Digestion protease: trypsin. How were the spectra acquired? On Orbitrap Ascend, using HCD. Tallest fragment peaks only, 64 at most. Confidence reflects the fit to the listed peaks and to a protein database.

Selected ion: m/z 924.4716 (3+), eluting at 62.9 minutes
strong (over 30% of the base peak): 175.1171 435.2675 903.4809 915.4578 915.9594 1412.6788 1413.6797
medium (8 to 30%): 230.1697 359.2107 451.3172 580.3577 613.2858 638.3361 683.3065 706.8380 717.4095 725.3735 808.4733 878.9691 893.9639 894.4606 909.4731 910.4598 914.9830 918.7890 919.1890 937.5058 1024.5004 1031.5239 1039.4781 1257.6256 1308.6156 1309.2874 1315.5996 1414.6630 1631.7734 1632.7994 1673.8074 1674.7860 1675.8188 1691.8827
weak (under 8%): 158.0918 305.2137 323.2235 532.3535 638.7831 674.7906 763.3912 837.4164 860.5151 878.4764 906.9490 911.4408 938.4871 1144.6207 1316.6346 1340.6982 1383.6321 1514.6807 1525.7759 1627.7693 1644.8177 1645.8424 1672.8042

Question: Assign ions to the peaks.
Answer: y1 +K[TMTpro] (451.3172), y2 +E (580.3577), y3 +H (717.4095), y3++ (359.2107), y4 +W (903.4809), y6 +LQ (1144.6207), b3 +[TMTpro]-GFE (638.3361), b4 +S (725.3735), b6 +PS (909.4731), b7 +D (1024.5004), b11 (1383.6321), b12 +M (1514.6807), b13 +L (1627.7693), p-NH3+++ (918.7890), tag ion (305.2137)

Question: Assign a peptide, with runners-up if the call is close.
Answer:
- [TMTpro]-GFESPSDNSSAMLLQWHEK[TMTpro] (prob. 90%)

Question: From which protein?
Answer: Actin-related protein 2/3 complex subunit 5 (ARPC5, O15511, Homo sapiens), residues 113 to 131.